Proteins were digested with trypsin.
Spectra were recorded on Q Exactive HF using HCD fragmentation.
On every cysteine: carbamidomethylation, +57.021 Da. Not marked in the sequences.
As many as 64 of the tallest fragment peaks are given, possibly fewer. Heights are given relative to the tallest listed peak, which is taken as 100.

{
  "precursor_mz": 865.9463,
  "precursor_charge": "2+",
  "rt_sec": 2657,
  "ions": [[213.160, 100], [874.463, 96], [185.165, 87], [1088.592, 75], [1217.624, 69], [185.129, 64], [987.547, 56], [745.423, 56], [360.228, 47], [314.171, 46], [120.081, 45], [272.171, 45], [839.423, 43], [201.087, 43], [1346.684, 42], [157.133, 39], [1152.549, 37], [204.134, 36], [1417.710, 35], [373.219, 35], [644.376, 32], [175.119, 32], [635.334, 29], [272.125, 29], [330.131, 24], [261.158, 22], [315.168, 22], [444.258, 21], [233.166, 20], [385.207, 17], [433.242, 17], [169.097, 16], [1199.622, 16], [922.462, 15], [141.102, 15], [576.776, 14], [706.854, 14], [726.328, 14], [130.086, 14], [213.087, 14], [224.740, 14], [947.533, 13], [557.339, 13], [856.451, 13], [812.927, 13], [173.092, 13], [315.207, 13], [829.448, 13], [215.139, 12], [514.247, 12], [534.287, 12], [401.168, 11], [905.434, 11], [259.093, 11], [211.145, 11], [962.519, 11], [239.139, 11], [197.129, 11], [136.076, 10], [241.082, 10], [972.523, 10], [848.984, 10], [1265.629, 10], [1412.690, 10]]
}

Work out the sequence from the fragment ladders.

Since the precursor at m/z 865.9463 has charge 2+, its neutral mass is 1729.878 Da.

y-ion ladder, read starting at the C-terminus, from H2O plus a proton (19.018):
y1 175.119: +156.101 = R
y2 272.171: +97.052 = P
y3 373.219: +101.048 = T
y4 444.258: +71.039 = A
y5 557.339: +113.081 = L/I
y6 644.376: +87.037 = S
y7 745.423: +101.047 = T
y8 874.463: +129.040 = E
y9 987.547: +113.084 = L/I
y10 1088.592: +101.045 = T
y11 1217.624: +129.032 = E
y12 1346.684: +129.060 = E
y13 1417.710: +71.026 = A
Whole peptide (MH+) minus the last y ion: 313.18 = unidentified residues

b series, N-terminal residue first, counted from a proton (1.007):
b2 185.129: +184.122 = a mass that would fit A + L/I
b3 314.171: +129.042 = E
b4 385.207: +71.036 = A
b5 514.247: +129.040 = E

Combined: [184.122 Da]EAEETLETSLATPR. These steps give only the mass of each gap. L = Leu or Ile.

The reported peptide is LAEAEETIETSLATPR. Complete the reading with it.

The gap of 184.122 is LA, calculated 184.121.
The whole peptide comes to 1729.873 Da, against 1729.878 measured.

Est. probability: 99%
Annotated peaks: y1+ 175.119, y2+ 272.171, y3+ 373.219, y4+ 444.258, y5+ 557.339, y6+ 644.376, y7+ 745.423, y8+ 874.463, y9+ 987.547, y10+ 1088.592, y11+ 1217.624, y12+ 1346.684, y13+ 1417.710, b2+ 185.129, b3+ 314.171, b4+ 385.207, b5+ 514.247, y8-H2O+ 856.451, y11-H2O+ 1199.622, b7-H2O+ 726.328, b8-H2O+ 839.423, a2+ 157.133, int AT 173.092, int TI-H2O 197.129, int AE 201.087, int TI 215.139, int EE-H2O 241.082, int EE 259.093, int AEA 272.125, int EAE 330.131, int AEAE 401.168